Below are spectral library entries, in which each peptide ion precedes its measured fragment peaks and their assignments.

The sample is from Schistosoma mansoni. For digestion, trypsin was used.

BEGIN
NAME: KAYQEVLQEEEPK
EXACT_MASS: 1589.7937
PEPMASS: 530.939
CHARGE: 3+
{"mz": 785.378, "int": 100}
{"mz": 175.119, "int": 81}
{"mz": 185.165, "int": 79}
{"mz": 244.166, "int": 74} "y2"
{"mz": 849.377, "int": 71}
{"mz": 416.298, "int": 63}
{"mz": 129.102, "int": 57} "y1-H2O"
{"mz": 620.305, "int": 51} "b5"
{"mz": 719.372, "int": 43} "b6"
{"mz": 742.327, "int": 38} "y6-NH3"
{"mz": 621.262, "int": 32}
{"mz": 759.354, "int": 32} "y6"
{"mz": 872.438, "int": 30} "y7"
{"mz": 328.187, "int": 29}
{"mz": 631.295, "int": 27} "y5"
{"mz": 136.076, "int": 26} "imm Y"
{"mz": 514.299, "int": 24}
{"mz": 557.268, "int": 23}
{"mz": 187.144, "int": 23}
{"mz": 734.349, "int": 23}
{"mz": 355.198, "int": 21} "y3-H2O"
{"mz": 241.082, "int": 21}
{"mz": 213.160, "int": 21}
{"mz": 147.113, "int": 18} "y1"
{"mz": 603.278, "int": 17} "b5-NH3"
{"mz": 670.351, "int": 17}
{"mz": 534.234, "int": 15}
{"mz": 201.123, "int": 13}
{"mz": 470.236, "int": 12}
{"mz": 226.155, "int": 12} "y2-H2O"
{"mz": 502.250, "int": 12} "y4"
{"mz": 491.260, "int": 12} "b4"
{"mz": 421.173, "int": 12} "internal-YQE"
{"mz": 702.345, "int": 11} "b6-NH3"
{"mz": 474.235, "int": 10} "b4-NH3"
{"mz": 741.340, "int": 10} "y6-H2O"
{"mz": 691.380, "int": 10} "a6"
{"mz": 259.092, "int": 10}
{"mz": 258.109, "int": 9}
{"mz": 498.184, "int": 9}
{"mz": 286.188, "int": 9}
{"mz": 242.149, "int": 9}
{"mz": 832.453, "int": 8} "b7"
{"mz": 653.288, "int": 8}
{"mz": 215.139, "int": 8}
{"mz": 816.353, "int": 8}
{"mz": 292.129, "int": 7}
{"mz": 602.293, "int": 7} "b5-H2O"
{"mz": 130.086, "int": 7} "y1-NH3"
{"mz": 884.447, "int": 6}
{"mz": 520.242, "int": 6} "internal-YQEV"
{"mz": 380.229, "int": 6}
{"mz": 613.283, "int": 6} "y5-H2O"
{"mz": 183.113, "int": 6} "b2-NH3"
{"mz": 370.125, "int": 6}
{"mz": 240.098, "int": 6}
{"mz": 837.401, "int": 6}
{"mz": 701.361, "int": 5} "b6-H2O"
{"mz": 219.080, "int": 5}
{"mz": 311.171, "int": 5}
{"mz": 110.071, "int": 5}
{"mz": 429.214, "int": 5}
{"mz": 171.076, "int": 5}
{"mz": 195.076, "int": 5}
END
How sure: 99%

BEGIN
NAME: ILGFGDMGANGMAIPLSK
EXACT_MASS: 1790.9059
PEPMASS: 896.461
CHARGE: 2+
{"mz": 444.282, "int": 100} "y4"
{"mz": 1566.772, "int": 26}
{"mz": 234.145, "int": 21} "y2"
{"mz": 199.180, "int": 17} "a2"
{"mz": 232.140, "int": 12}
{"mz": 284.196, "int": 12} "b3"
{"mz": 227.175, "int": 12} "b2"
{"mz": 775.359, "int": 11}
{"mz": 1058.558, "int": 11} "y11"
{"mz": 1299.675, "int": 10}
{"mz": 1021.488, "int": 10}
{"mz": 874.428, "int": 10}
{"mz": 211.144, "int": 8} "internal-IP"
{"mz": 129.102, "int": 8} "y1-H2O"
{"mz": 557.368, "int": 8} "y5"
{"mz": 409.187, "int": 7}
{"mz": 251.103, "int": 7}
{"mz": 431.261, "int": 6} "b4"
{"mz": 426.272, "int": 6} "y4-H2O"
{"mz": 298.177, "int": 6} "internal-PLS"
{"mz": 1361.656, "int": 6} "y14"
{"mz": 177.102, "int": 6}
{"mz": 223.108, "int": 6}
{"mz": 175.119, "int": 6}
{"mz": 380.145, "int": 5}
{"mz": 347.230, "int": 5} "y3"
{"mz": 391.704, "int": 5}
{"mz": 183.149, "int": 4} "internal-IP-CO"
{"mz": 1001.536, "int": 4} "y10"
{"mz": 1106.580, "int": 3}
{"mz": 1087.579, "int": 3}
{"mz": 1241.553, "int": 3}
{"mz": 932.403, "int": 3}
{"mz": 1565.721, "int": 3} "y16"
{"mz": 147.113, "int": 3} "y1"
{"mz": 1298.662, "int": 3}
{"mz": 735.254, "int": 3}
{"mz": 1135.575, "int": 3}
{"mz": 816.457, "int": 3} "y8"
{"mz": 138.055, "int": 3}
{"mz": 1614.477, "int": 3}
{"mz": 377.146, "int": 2} "internal-GFGD"
{"mz": 1194.532, "int": 2}
{"mz": 689.361, "int": 2}
{"mz": 136.076, "int": 2}
{"mz": 746.345, "int": 2} "y15-NH3++"
{"mz": 824.371, "int": 2}
{"mz": 1177.450, "int": 2}
{"mz": 1276.205, "int": 2}
{"mz": 1104.462, "int": 2}
{"mz": 628.403, "int": 2} "y6"
{"mz": 374.150, "int": 2} "internal-MGAN"
{"mz": 1086.601, "int": 2}
{"mz": 533.246, "int": 2}
{"mz": 320.125, "int": 2} "internal-FGD"
{"mz": 403.271, "int": 2} "a4"
{"mz": 485.184, "int": 2}
{"mz": 318.183, "int": 2} "internal-LGF"
{"mz": 347.167, "int": 2}
{"mz": 772.280, "int": 2}
{"mz": 130.087, "int": 2} "y1-NH3"
{"mz": 731.318, "int": 2}
{"mz": 260.106, "int": 2} "internal-MGA"
{"mz": 710.423, "int": 2}
END
How sure: 99%

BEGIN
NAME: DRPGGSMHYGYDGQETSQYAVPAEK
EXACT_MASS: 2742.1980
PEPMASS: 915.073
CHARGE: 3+
{"mz": 444.245, "int": 100} "y4"
{"mz": 838.363, "int": 56} "b8"
{"mz": 1336.535, "int": 40} "b12"
{"mz": 1966.801, "int": 35} "b18"
{"mz": 1830.824, "int": 34}
{"mz": 701.302, "int": 32} "b7"
{"mz": 1058.438, "int": 29} "b10"
{"mz": 1521.616, "int": 29} "b14"
{"mz": 1949.784, "int": 25} "b18-NH3"
{"mz": 810.366, "int": 24} "a8"
{"mz": 2129.854, "int": 23} "b19"
{"mz": 1812.803, "int": 16}
{"mz": 1193.505, "int": 16}
{"mz": 1673.721, "int": 16}
{"mz": 298.139, "int": 15} "internal-PAE"
{"mz": 1650.653, "int": 15} "b15"
{"mz": 1001.427, "int": 14} "b9"
{"mz": 917.534, "int": 13}
{"mz": 258.144, "int": 13} "y2-H2O"
{"mz": 1751.722, "int": 13} "b16"
{"mz": 2201.904, "int": 13}
{"mz": 1221.509, "int": 13} "b11"
{"mz": 1855.760, "int": 13}
{"mz": 673.308, "int": 12} "a7"
{"mz": 973.428, "int": 11} "a9"
{"mz": 276.155, "int": 11} "y2"
{"mz": 1838.751, "int": 10} "b17"
{"mz": 1222.534, "int": 9}
{"mz": 911.370, "int": 9} "b17-NH3++"
{"mz": 255.108, "int": 9} "b2-NH3"
{"mz": 347.192, "int": 9} "y3"
{"mz": 1410.581, "int": 9}
{"mz": 543.314, "int": 8} "y5"
{"mz": 1768.792, "int": 8}
{"mz": 272.134, "int": 7} "b2"
{"mz": 840.358, "int": 7}
{"mz": 867.840, "int": 6} "b16-NH3++"
{"mz": 1093.543, "int": 6} "y10"
{"mz": 867.354, "int": 5} "b16-H2O++"
{"mz": 526.291, "int": 5} "y5-NH3"
{"mz": 696.328, "int": 5}
{"mz": 426.232, "int": 5} "y4-H2O"
{"mz": 1493.635, "int": 5}
{"mz": 413.203, "int": 5}
{"mz": 240.134, "int": 4}
{"mz": 812.343, "int": 4}
{"mz": 570.261, "int": 4} "b6"
{"mz": 924.402, "int": 4}
{"mz": 827.352, "int": 4}
{"mz": 906.417, "int": 4}
{"mz": 1522.650, "int": 4}
{"mz": 777.406, "int": 3} "y7"
{"mz": 614.349, "int": 3} "y6"
{"mz": 901.865, "int": 3}
{"mz": 288.201, "int": 3}
{"mz": 216.098, "int": 3} "internal-SQ"
{"mz": 316.151, "int": 3}
{"mz": 985.393, "int": 3}
{"mz": 201.123, "int": 3}
{"mz": 815.368, "int": 3}
{"mz": 420.185, "int": 3}
{"mz": 794.360, "int": 3}
{"mz": 1393.557, "int": 3} "b13"
{"mz": 501.719, "int": 3}
END
How sure: 99%